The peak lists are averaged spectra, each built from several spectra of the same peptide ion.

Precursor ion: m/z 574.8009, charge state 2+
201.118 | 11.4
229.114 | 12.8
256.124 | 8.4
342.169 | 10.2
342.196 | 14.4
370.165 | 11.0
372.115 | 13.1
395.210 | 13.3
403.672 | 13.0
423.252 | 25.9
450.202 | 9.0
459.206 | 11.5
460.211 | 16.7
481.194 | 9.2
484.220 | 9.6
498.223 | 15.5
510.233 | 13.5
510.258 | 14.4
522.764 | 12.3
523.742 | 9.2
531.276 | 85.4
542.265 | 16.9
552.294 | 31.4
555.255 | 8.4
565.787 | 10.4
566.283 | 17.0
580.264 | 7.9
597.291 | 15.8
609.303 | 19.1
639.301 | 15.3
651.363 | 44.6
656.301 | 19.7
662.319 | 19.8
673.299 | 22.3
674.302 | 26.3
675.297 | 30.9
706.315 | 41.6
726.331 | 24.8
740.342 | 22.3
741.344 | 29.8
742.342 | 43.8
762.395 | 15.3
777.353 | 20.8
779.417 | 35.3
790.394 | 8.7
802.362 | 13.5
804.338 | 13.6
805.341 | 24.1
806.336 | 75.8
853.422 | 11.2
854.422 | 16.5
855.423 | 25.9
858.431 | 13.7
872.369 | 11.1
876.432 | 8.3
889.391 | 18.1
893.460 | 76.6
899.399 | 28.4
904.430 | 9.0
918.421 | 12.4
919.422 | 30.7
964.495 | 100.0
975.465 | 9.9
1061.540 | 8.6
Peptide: SPANQVEYLK
Match probability: 0.99
Competing matches: nothing close
PTMs: none | Explained intensity: 47% | Cleavages seen: 8 of 9 | Residues the ladder does not order: L9-K10
Annotated peaks:
201.118 | 11.4 <internal VE-28>
229.114 | 12.8 <internal VE>
256.124 | 8.4 <b3>
342.169 | 10.2 <a4>
342.196 | 14.4 <unassigned>
370.165 | 11.0 <b4>
372.115 | 13.1 <unassigned>
395.210 | 13.3 <unassigned>
403.672 | 13.0 <unassigned>
423.252 | 25.9 <y3>
450.202 | 9.0 <unassigned>
459.206 | 11.5 <unassigned>
460.211 | 16.7 <unassigned>
481.194 | 9.2 <b5-17>
484.220 | 9.6 <unassigned>
498.223 | 15.5 <b5>
510.233 | 13.5 <unassigned>
510.258 | 14.4 <internal PANQV>
522.764 | 12.3 <y9-17(2+)>
523.742 | 9.2 <unassigned>
531.276 | 85.4 <y9(2+)>
542.265 | 16.9 <unassigned>
552.294 | 31.4 <y4>
555.255 | 8.4 <unassigned>
565.787 | 10.4 <prec-18(2+)>
566.283 | 17.0 <prec-17(2+)>
580.264 | 7.9 <b6-17>
597.291 | 15.8 <b6>
609.303 | 19.1 <unassigned>
639.301 | 15.3 <internal PANQVE>
651.363 | 44.6 <y5>
656.301 | 19.7 <unassigned>
662.319 | 19.8 <unassigned>
673.299 | 22.3 <unassigned>
674.302 | 26.3 <unassigned>
675.297 | 30.9 <unassigned>
706.315 | 41.6 <unassigned>
726.331 | 24.8 <b7>
740.342 | 22.3 <unassigned>
741.344 | 29.8 <unassigned>
742.342 | 43.8 <unassigned>
762.395 | 15.3 <y6-17>
777.353 | 20.8 <unassigned>
779.417 | 35.3 <y6>
790.394 | 8.7 <unassigned>
802.362 | 13.5 <unassigned>
804.338 | 13.6 <unassigned>
805.341 | 24.1 <unassigned>
806.336 | 75.8 <unassigned>
853.422 | 11.2 <unassigned>
854.422 | 16.5 <unassigned>
855.423 | 25.9 <unassigned>
858.431 | 13.7 <unassigned>
872.369 | 11.1 <b8-17>
876.432 | 8.3 <y7-17>
889.391 | 18.1 <b8>
893.460 | 76.6 <y7>
899.399 | 28.4 <unassigned>
904.430 | 9.0 <unassigned>
918.421 | 12.4 <unassigned>
919.422 | 30.7 <unassigned>
964.495 | 100.0 <y8>
975.465 | 9.9 <unassigned>
1061.540 | 8.6 <y9>

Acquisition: The sample comes from Zea mays. The peptide ions were fragmented by CID.